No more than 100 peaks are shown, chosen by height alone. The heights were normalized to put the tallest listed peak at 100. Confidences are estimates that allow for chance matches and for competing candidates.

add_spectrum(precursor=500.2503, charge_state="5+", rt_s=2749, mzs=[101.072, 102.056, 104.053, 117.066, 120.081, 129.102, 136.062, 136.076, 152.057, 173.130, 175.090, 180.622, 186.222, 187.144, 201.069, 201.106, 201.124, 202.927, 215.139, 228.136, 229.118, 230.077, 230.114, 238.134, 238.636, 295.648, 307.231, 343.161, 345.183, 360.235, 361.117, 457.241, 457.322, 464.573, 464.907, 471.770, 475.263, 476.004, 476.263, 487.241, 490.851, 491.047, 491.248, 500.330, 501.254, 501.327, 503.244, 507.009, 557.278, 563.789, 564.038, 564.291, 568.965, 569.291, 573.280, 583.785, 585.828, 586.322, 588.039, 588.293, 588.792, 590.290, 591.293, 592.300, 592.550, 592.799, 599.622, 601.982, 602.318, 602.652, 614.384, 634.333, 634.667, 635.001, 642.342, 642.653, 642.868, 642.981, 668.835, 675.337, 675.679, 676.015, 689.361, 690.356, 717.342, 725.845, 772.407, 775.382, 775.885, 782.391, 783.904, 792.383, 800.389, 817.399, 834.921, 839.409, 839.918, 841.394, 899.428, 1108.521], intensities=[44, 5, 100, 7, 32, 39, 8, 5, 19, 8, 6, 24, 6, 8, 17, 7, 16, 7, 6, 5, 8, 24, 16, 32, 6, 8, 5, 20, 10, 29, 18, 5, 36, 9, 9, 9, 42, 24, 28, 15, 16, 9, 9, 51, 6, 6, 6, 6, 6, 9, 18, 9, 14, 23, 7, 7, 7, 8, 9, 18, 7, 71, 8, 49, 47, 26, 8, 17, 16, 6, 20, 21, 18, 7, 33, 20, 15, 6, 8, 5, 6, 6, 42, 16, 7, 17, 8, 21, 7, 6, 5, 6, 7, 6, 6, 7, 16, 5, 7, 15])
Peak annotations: 360.235 is y3 +GRK | 180.622 is y3(2+) | 475.263 is y4 +D | 238.134 is y4(2+) | 590.290 is y5 +D | 295.648 is y5(2+) | 689.361 is y6 +V | 345.183 is y6(2+) | 464.573 is y12(3+) | 599.622 is y15(3+) +EFE | 675.337 is y17(3+) +VK | 361.117 is b3 +MND | 573.280 is b5 +IV | 129.102 is y1-H2O | 800.389 is y7-NH3 | 343.161 is internal-NDI | 101.072 is immonium Q | 102.056 is immonium E | 104.053 is immonium M | 120.081 is immonium F | 238.636 is y4(2+)+i | 464.907 is y12(3+)+i | 476.263 is y4+i | 591.293 is y5+i
ID: MNDIVKEFEDRGFVQVDDGRK
How sure: 0.99
Precursor error: +3.4 ppm
Matched intensity: 38%
Backbone bonds with an ion: 9 of 20
From protein: Arginine--tRNA ligase, cytoplasmic (RARS1, P54136)
Position in protein: 342-362
Neutral mass: 2496.215 Da

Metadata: In terms of species, the sample is from Homo sapiens. The sample: strain: HEK293T; medium: DMEM with 10% fetal calf serum and 2 mM glutamine; method: Q Exactive, HCD, label-free. Proteins were digested with trypsin. These are HCD spectra.